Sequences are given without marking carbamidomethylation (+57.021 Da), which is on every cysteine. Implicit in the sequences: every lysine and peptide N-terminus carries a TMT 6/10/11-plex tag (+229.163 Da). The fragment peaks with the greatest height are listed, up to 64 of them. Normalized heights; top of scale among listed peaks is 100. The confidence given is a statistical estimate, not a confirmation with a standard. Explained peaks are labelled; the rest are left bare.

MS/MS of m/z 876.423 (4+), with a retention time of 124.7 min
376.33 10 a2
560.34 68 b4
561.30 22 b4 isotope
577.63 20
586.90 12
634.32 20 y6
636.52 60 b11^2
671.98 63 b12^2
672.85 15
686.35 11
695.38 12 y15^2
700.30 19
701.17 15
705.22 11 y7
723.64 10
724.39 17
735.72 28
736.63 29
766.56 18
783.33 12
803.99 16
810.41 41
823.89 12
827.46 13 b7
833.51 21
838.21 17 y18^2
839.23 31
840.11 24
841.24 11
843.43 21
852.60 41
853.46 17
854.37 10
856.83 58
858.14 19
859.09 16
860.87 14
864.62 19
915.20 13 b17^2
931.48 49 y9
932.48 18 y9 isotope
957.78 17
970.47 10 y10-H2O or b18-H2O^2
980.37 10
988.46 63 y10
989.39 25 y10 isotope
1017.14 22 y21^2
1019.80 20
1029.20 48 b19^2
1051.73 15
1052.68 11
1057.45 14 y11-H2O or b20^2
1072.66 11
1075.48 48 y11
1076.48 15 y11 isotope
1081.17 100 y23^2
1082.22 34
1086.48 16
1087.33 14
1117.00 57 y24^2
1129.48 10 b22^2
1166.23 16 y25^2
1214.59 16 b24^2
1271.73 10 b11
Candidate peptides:
* SSGVPGLESEVAGAQETEVGGSGISGPEAGMAEAR | highly likely
Monoisotopic mass: 3501.6732 Da
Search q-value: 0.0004
Source protein: EH domain-binding protein 1-like protein 1 (EHBP1L1, Q8N3D4)
Residues: 828-862
Precursor neutral mass: 3501.663 Da
Residues the ladder does not order: S1-V4, P5-L7, E8-E10, G13-A14, Q15-T17, E18-V19, G21-S22, G23-I24, P27-E28, G30-R35

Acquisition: The sample was obtained from Homo sapiens. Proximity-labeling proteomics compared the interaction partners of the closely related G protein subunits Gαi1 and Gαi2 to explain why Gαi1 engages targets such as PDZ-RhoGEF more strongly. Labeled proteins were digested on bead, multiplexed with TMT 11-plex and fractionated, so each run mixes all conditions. Digest: trypsin. Run on Orbitrap Fusion, fragmented with CID. Fragment m/z values are accurate only to about 0.5.